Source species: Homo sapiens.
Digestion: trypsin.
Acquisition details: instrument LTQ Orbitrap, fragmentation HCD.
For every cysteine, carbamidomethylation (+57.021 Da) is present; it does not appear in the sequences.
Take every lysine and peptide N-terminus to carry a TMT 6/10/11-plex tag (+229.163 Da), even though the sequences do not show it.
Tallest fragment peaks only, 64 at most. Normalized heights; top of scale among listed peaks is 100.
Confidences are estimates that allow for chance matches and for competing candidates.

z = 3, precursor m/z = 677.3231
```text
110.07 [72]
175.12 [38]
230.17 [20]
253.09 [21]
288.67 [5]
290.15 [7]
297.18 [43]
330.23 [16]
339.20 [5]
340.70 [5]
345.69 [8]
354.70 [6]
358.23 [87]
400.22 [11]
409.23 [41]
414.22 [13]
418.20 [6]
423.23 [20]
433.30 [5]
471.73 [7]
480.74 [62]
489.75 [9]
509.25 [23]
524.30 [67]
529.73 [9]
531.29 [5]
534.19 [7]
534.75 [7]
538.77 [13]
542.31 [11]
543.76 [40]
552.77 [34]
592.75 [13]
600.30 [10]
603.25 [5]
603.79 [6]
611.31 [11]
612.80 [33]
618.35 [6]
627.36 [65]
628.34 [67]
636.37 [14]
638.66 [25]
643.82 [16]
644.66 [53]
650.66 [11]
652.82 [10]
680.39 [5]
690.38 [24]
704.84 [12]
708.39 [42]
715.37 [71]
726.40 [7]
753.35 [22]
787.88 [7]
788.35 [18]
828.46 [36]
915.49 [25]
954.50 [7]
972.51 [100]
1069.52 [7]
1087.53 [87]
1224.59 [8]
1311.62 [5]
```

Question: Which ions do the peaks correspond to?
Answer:
  175.12 y1 +R
  290.15 y2 +D
  418.20 y3 +Q
  531.29 y4 +L
  628.34 y5 +P
  715.37 y6 +S
  828.46 y7 +L
  915.49 y8 +S
  972.51 y9 +G
  1087.53 y10 +D
  1224.59 y11 +H
  612.80 y11++
  1311.62 y12 +S
  704.84 y13++ +P
  358.23 b1 +Q
  529.73 b7++
  611.31 y5-NH3
  954.50 y9-H2O
  1069.52 y10-H2O
  603.79 y11-H2O++
  787.88 y15-H3PO4++
  524.30 b3-H3PO4
  708.39 b5-H3PO4
  423.23 b6-H3PO4++
  480.74 b7-H3PO4++
  509.25 b8-H3PO4++
  552.77 b9-H3PO4++
  592.75 b9-H2O++
  652.82 b11-H3PO4++
  330.23 a1
  644.66 precursor-H3PO4+++
  253.09 int. HD
  339.20 int. PLQ
  110.07 Imm-H
  230.17 cleaved tag

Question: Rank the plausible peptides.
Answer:
  QPS(+79.97)PSHDGSLSPLQDR (prob. 90%)
  QPSPS(+79.97)HDGSLSPLQDR (prob. 5%)
These differ only in where the modification sits.

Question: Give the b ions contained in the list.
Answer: b1 and b7.

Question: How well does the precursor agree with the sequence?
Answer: With a calculated m/z of 677.3229, the error comes to +0.3 ppm.

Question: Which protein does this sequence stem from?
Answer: Protein phosphatase 1 regulatory subunit 14A (PPP1R14A, Q96A00), residues 126 to 141.

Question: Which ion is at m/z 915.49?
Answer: Ion: y8. m/z: 915.49. Corresponds to the last 8 residues (SLSPLQDR), charge 1+.